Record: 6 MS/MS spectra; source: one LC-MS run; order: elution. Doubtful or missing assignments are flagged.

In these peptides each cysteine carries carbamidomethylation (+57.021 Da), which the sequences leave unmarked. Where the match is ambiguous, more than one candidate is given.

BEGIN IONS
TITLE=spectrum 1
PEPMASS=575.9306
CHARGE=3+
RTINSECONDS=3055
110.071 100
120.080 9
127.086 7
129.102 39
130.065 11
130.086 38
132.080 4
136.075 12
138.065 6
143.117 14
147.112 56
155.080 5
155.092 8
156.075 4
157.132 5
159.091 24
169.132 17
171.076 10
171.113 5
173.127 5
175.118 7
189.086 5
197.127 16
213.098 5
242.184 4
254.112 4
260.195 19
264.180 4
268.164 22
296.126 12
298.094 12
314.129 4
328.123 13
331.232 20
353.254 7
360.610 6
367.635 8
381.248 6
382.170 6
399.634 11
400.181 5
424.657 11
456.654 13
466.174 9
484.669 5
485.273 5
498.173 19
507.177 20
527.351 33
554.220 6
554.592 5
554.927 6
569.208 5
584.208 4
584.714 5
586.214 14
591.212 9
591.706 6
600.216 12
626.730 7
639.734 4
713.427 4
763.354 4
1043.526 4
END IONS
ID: HCM(ox)THDNTWPVALK, probability 99%
Calculated mass: 1724.7763 Da | Precursor mass error: -3.7 ppm | From protein: Homoaconitase, mitochondrial (DASC09_055310, A0AAV5QUF8) | Location: 62-75 | Observed mass: 1724.770 Da
Assignments: 110.071 [imm H], 147.112 [y1], 129.102 [y1-H2O], 130.086 [y1-NH3], 527.351 [y5], 159.091 [imm W], 268.164 [int. PVA], 507.177 [b8^2+], 331.232 [y3], 260.195 [y2], 498.173 [b8-H2O^2+], 169.132 [int. PV-CO], 197.127 [int. PV], 143.117 [int. VA-CO], 456.654 [b7^2+], 600.216 [b9^2+], 298.094 [b2], 399.634 [b6^2+], 591.212 [b9-H2O^2+], 381.248 [int. PVAL], 591.706 [b9-NH3^2+], 554.927 [parent-CH4SO^3+ isotope], 171.113 [int. VA], 554.592 [parent-CH4SO^3+], 713.427 [y6], 242.184 [y2-H2O], 264.180 [y5^2+], 639.734 [b10-H2O^2+]

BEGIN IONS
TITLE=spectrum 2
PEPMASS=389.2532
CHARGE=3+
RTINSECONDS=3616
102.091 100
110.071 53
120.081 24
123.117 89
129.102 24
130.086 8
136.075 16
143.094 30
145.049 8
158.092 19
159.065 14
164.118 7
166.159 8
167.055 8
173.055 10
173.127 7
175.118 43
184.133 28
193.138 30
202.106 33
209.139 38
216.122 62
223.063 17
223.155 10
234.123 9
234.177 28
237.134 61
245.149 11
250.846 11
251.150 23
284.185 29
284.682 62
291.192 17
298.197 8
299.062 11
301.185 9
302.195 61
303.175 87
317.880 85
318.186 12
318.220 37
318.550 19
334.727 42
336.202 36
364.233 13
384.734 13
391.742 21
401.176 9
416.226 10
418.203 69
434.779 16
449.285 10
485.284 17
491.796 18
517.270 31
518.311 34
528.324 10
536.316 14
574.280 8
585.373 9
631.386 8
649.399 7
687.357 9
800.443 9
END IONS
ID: no confident match
Observed mass: 1164.738 Da

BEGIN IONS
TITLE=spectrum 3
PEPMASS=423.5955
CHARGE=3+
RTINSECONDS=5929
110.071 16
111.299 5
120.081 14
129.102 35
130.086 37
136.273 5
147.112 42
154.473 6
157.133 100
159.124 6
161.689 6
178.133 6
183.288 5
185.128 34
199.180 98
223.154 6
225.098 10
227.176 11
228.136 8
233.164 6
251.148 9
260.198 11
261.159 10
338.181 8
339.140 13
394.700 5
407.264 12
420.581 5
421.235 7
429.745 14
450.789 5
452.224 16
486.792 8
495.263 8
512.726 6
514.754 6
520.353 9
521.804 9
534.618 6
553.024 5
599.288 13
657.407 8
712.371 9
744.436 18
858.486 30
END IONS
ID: unassigned
Observed mass: 1267.765 Da

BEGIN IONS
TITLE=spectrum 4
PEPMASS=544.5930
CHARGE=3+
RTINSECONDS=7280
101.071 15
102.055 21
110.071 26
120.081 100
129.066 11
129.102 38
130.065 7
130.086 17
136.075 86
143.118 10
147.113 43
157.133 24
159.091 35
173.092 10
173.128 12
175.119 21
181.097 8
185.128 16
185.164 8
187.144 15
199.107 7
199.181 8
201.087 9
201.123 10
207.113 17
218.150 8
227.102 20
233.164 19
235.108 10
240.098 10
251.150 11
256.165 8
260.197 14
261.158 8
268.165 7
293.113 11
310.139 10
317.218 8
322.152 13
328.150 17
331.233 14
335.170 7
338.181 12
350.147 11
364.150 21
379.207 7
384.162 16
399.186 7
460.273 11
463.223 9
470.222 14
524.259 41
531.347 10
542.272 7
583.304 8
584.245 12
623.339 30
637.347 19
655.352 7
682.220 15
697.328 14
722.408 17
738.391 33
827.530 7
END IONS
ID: none found
Observed mass: 1630.757 Da

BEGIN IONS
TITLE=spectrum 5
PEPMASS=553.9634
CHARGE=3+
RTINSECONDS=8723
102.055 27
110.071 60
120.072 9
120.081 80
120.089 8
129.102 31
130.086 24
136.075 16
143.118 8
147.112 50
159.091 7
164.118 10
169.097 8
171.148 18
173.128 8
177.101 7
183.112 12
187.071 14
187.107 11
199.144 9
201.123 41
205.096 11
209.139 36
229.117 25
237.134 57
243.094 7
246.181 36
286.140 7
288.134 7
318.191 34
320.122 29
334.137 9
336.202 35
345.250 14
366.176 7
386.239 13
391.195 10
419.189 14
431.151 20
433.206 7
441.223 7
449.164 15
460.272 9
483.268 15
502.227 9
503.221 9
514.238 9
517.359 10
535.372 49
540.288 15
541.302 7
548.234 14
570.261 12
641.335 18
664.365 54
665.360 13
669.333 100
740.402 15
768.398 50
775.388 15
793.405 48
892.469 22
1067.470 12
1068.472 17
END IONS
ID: no reliable match
Observed mass: 1658.868 Da

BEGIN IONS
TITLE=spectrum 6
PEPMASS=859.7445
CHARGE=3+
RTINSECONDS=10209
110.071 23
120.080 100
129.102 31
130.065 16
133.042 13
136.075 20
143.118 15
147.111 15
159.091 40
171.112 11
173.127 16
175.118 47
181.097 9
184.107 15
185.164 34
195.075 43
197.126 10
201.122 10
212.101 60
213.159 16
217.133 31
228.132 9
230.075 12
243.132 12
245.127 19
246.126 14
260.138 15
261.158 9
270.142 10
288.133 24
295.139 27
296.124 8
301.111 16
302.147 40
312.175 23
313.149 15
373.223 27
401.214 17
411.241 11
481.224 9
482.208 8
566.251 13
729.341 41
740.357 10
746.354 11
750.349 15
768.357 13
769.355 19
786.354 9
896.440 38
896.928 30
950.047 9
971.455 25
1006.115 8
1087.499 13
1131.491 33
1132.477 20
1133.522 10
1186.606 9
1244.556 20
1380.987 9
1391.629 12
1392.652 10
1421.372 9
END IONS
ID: NPTWTSVPFGVFLCLECSAVHR, probability 90%
Calculated mass: 2576.2304 Da | Precursor mass error: -7.3 ppm | From protein: ADP-ribosylation factor GTPase-activating protein (DASC09_037940, A0AAV5QP69) | Location: 76-97 | Observed mass: 2576.212 Da
Assignments: 120.080 [imm F], 212.101 [b2], 175.118 [y1], 195.075 [b2-NH3], 729.341 [y6], 302.147 [int. PFG], 159.091 [imm W], 896.440 [y15^2+], 1131.491 [y9], 217.133 [int. PF-CO], 295.139 [b3-H2O], 971.455 [y8], 288.133 [int. TW], 312.175 [y2], 110.071 [imm H], 1244.556 [y10], 245.127 [int. PF], 769.355 [b7-NH3], 401.214 [int. VPFG], 260.138 [int. TW-CO], 184.107 [a2], 313.149 [b3], 143.118 [int. AV-CO], 566.251 [y9^2+], 1087.499 [b10], 133.042 [imm C(cam)], 768.357 [b7-H2O], 243.132 [int. LE], 1391.629 [y11], 171.112 [int. AV], 411.241 [y3], 197.126 [int. VP], 481.224 [b4-H2O], 261.158 [int. FL], 482.208 [b4-NH3], 296.124 [b3-NH3]

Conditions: Sampled organism(s): Saccharomycopsis capsularis. Cleaved with trypsin. Data were collected with HCD fragmentation on Q Exactive.